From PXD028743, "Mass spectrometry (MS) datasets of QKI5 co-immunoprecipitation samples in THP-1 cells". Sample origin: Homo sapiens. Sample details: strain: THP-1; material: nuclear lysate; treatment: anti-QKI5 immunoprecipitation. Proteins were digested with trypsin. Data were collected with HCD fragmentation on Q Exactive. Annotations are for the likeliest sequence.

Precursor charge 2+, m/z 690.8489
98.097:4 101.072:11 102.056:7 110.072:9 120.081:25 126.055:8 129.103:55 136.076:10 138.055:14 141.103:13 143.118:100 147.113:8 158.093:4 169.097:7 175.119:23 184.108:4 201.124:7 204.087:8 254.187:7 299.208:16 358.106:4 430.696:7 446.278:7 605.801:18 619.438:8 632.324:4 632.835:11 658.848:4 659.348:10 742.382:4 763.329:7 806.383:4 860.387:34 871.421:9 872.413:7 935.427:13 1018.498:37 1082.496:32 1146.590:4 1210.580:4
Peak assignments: 175.119 is y_1 | 659.348 is y_5 | 806.383 is y_6 | 935.427 is y_7 | 1082.496 is y_8 | 1210.580 is y_9 | 605.801 is y_9^2 | 299.208 is b_2 | 446.278 is b_3 | 158.093 is y_1-NH3 | 742.382 is y_6-CH4SO | 1018.498 is y_8-CH4SO | 1146.590 is y_9-CH4SO | 143.118 is a_1 | 658.848 is precursor-CH4SO^2 | 101.072 is imm. Q | 102.056 is imm. E | 120.081 is imm. F
Call: [+57.0215]-IKFEM[+15.9949]EQNLR 85%
Calculated mass: 1379.6867 Da
Precursor mass error: -2.5 ppm
Matched intensity: 57%
Organism: Homo sapiens
Measured neutral mass: 1379.683 Da
Order not shown by the fragments: E6-L9